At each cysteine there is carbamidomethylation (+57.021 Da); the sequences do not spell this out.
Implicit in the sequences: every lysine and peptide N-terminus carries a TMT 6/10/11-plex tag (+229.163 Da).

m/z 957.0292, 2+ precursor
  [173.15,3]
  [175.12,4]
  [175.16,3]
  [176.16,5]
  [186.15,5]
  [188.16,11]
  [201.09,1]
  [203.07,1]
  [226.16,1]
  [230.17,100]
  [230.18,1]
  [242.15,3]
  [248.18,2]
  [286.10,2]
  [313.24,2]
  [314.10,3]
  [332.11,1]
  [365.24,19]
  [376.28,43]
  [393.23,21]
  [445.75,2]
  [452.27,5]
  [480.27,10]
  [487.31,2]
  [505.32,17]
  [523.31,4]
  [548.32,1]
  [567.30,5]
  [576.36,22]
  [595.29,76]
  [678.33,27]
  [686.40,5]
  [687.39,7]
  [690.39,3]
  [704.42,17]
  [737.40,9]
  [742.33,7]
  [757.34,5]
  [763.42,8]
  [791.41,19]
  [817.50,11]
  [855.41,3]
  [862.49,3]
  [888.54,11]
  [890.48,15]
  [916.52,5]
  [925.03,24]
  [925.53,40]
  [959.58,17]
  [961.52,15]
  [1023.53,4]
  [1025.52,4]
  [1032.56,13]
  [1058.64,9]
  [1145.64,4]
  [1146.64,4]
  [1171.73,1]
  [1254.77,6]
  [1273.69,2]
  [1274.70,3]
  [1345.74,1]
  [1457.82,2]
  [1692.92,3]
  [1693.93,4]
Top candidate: YSDM[+15.9949]IVAAIQAEK
Confidence: confident
Next best: none in contention
Mods: oxidation on M4
Elemental formula: C79[13C]8H143N17[15N]2O26S
Theoretical neutral mass: 1912.0381 Da
Precursor error: +3.0 ppm
Backbone bonds with an ion: 12 of 12
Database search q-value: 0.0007
Neutral mass: 1912.044 Da
Stretches of unproven order: none
Identified fragments: 230.17 = whole tag | 595.29 = b3 | 376.28 = y1 | 925.53 = parent-CH4SO++ isotope | 678.33 = b4-CH4SO | 925.03 = parent-CH4SO++ | 576.36 = y3 | 393.23 = b1 | 365.24 = a1 | 791.41 = b5-CH4SO | 704.42 = y4 | 959.58 = y7 | 505.32 = y2 | 890.48 = b6-CH4SO | 961.52 = b7-CH4SO | 1032.56 = b8-CH4SO | 817.50 = y5 | 888.54 = y6 | 480.27 = b2 | 1058.64 = y8 | 687.39 = y4-NH3 | 742.33 = b4 | 1254.77 = y10-CH4SO | 686.40 = y4-H2O | 452.27 = a2 | 567.30 = a3 | 1146.64 = b9-CH4SO isotope | 1025.52 = b7 | 1145.64 = b9-CH4SO | 242.15 = int. IQ | 855.41 = b5 | 1274.70 = b10-CH4SO isotope | 487.31 = y2-H2O | 1273.69 = b10-CH4SO | 201.09 = int. AE | 1171.73 = y9 | 203.07 = int. SD

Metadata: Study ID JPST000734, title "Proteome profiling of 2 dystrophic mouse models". Species: Mus musculus. The sample: strain: C57BL/6 background; material: tibialis anterior muscle; health: mixed: healthy and Duchenne muscular dystrophy models; time: 80 weeks of age; multiplexed genotypes: wild type, mdx, mdx52 (3 mice each); fraction: IEF fraction 41. The peptides result from digestion with trypsin. These are HCD spectra acquired on Q Exactive.